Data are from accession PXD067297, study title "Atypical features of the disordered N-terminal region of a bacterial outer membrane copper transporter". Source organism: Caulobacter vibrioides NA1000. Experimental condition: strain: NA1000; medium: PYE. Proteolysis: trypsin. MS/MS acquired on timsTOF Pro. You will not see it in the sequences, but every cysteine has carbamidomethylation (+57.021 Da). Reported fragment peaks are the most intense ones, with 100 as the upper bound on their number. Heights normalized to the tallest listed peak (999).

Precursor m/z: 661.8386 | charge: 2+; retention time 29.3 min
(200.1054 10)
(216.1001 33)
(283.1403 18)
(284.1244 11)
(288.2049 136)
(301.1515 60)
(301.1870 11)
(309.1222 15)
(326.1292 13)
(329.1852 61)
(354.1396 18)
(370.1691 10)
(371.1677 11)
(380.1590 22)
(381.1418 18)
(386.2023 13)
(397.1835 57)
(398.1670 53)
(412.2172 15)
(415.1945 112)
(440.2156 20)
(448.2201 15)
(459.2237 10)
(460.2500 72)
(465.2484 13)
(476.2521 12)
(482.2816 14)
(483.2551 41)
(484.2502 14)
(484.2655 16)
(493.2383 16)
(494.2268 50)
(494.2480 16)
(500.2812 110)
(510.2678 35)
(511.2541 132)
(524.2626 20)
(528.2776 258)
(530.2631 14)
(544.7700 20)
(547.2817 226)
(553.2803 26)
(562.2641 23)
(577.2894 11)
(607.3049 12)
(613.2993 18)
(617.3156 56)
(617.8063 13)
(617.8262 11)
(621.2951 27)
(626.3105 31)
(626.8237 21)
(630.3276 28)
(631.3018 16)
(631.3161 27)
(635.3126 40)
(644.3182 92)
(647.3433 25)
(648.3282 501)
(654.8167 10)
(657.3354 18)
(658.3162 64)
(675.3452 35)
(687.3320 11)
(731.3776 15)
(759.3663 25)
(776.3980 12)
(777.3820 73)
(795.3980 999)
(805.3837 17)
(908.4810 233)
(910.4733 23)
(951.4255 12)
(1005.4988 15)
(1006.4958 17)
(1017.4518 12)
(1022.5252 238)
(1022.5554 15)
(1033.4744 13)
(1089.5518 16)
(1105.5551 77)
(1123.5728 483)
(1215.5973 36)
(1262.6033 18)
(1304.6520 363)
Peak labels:
- 795.3980: y(7)+
- 648.3282: y(6)+
- 1123.5728: y(10)+
- 528.2776: b(5)+
- 1022.5252: y(9)+
- 908.4810: y(8)+
- 547.2817: y(5)+
- 288.2049: y(2)+
- 511.2541: b(5)-NH3+
- 415.1945: b(4)+
- 500.2812: a(5)+
- 1105.5551: y(10)-H2O+
- 777.3820: y(7)-H2O+
- 460.2500: y(4)+
- 658.3162: b(6)-NH3+
- 301.1515: b(3)+
- 397.1835: b(4)-H2O+
- 617.3156: y(11)-H2O++
- 398.1670: b(4)-NH3+
- 510.2678: b(5)-H2O+
- 675.3452: b(6)+
- 630.3276: y(6)-H2O+
- 553.2803: y(10)-H2O++
- 759.3663: b(7)-NH3+
- 657.3354: b(6)-H2O+
- 283.1403: b(3)-H2O+
- 1006.4958: y(9)-NH3+ isotope
- 631.3018: y(6)-NH3+
- 1005.4988: y(9)-NH3+
- 530.2631: y(5)-NH3+
- 617.8063: y(11)-NH3++
- 386.2023: y(3)-NH3+
- 476.2521: internal-TNIF
- 776.3980: b(7)+
- 1017.4518: b(10)-H2O+
- 284.1244: b(3)-NH3+
- 200.1054: b(2)+
Putative peptide: AQTNIFTSGDIR
P(correct): 99%
Modifications: none
Molecular formula: C56H91N17O20
Calculated monoisotopic mass: 1321.6626 Da
Precursor mass error: +0.0 ppm
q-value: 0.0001
Protein match: Thiol:disulfide interchange protein dsbA (CCNA_00379, A0A0H3C562)
Protein positions: 116-127
Taxon: Caulobacter vibrioides
Neutral mass: 1321.663 Da